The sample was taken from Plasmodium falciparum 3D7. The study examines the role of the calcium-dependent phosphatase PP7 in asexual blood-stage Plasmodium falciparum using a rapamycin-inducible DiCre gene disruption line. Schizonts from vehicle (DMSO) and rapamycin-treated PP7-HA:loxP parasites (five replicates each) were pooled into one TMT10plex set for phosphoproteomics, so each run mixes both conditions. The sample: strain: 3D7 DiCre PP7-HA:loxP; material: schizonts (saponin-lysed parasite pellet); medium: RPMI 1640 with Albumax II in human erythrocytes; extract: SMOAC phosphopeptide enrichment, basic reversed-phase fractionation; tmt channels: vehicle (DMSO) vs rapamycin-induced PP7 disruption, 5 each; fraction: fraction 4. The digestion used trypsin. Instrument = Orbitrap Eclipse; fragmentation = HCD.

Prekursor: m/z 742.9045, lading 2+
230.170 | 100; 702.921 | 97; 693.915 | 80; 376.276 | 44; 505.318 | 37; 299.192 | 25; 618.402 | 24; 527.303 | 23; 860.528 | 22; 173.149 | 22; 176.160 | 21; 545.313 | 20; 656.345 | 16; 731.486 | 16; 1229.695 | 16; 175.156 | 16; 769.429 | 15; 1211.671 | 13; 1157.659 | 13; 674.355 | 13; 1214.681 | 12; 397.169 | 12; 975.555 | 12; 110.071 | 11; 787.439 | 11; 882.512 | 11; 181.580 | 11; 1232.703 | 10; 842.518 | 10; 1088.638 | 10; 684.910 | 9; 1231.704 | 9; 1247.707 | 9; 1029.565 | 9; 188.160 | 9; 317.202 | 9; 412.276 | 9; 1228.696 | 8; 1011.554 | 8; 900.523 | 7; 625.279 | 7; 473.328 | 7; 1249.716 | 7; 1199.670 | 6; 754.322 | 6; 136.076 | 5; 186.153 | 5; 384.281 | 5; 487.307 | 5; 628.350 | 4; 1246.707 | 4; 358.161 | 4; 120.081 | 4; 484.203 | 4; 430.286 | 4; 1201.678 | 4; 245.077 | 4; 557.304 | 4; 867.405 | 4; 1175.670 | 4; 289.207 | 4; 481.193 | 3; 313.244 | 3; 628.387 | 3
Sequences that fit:
- (tmt)-IS(ph)DEILEK(tmt) - 0.70
Observed mass: 1483.794 Da
Peaks accounted for: 376.276 [y1+], 505.318 [y2+], 618.402 [y3+], 731.486 [y4+], 860.528 [y5+], 975.555 [y6+], 625.279 [b3+], 754.322 [b4+], 867.405 [b5+], 487.307 [y2-H2O+], 842.518 [y5-H2O+], 412.276 [b2-H3PO4+], 527.303 [b3-H3PO4+], 656.345 [b4-H3PO4+], 769.429 [b5-H3PO4+], 882.512 [b6-H3PO4+], 1011.554 [b7-H3PO4+], 693.915 [p-H3PO4++], 358.161 [internal DEI], 230.170 [cleaved tag]